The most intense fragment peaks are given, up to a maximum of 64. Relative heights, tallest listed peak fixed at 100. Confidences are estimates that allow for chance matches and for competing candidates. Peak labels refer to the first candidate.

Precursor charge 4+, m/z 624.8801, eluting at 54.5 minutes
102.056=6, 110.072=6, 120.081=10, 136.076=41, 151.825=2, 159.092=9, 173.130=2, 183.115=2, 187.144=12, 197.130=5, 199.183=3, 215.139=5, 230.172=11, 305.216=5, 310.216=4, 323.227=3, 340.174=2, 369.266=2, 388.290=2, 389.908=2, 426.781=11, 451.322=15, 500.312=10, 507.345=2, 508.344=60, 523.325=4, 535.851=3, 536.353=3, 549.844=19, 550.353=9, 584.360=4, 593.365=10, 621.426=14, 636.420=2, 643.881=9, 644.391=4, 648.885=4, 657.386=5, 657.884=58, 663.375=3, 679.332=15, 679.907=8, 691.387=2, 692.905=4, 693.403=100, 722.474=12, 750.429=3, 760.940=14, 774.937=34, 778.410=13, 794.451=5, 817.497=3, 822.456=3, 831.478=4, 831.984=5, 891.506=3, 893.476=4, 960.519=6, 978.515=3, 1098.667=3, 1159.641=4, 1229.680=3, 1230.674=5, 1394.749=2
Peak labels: {"451.322": "y1 +K(+304.21)", "508.344": "y2 +G", "621.426": "y3 +L", "722.474": "y4 +T", "369.266": "b1^2 +(+304.21)-K(+304.21)", "426.781": "b2^2 +D", "500.312": "b3^2 +F", "1098.667": "b4 +V", "549.844": "b4^2", "593.365": "b5^2 +S", "657.884": "b6^2 +E", "693.403": "b7^2 +A", "774.937": "b8^2 +Y", "831.478": "b9^2 +L", "584.360": "b5-H2O^2", "648.885": "b6-H2O^2", "822.456": "b9-H2O^2", "187.144": "internal IT-CO", "197.130": "internal IT-H2O", "215.139": "internal IT", "102.056": "immonium E", "120.081": "immonium F", "136.076": "immonium Y", "305.216": "cleaved tag", "831.984": "b9^2 13C"}
Candidates:
1. (+304.21)-K(+304.21)DFVSEAYLITLGK(+304.21) 0.50
2. (+304.21)-K(+304.21)DFVSEAYLLTLGK(+304.21) 0.50
Precursor neutral mass: 2495.491 Da

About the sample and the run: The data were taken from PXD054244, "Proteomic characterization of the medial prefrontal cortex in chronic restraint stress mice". The sample material stems from Mus musculus. Peptides were produced with trypsin as the protease. Acquired on Orbitrap Fusion Lumos.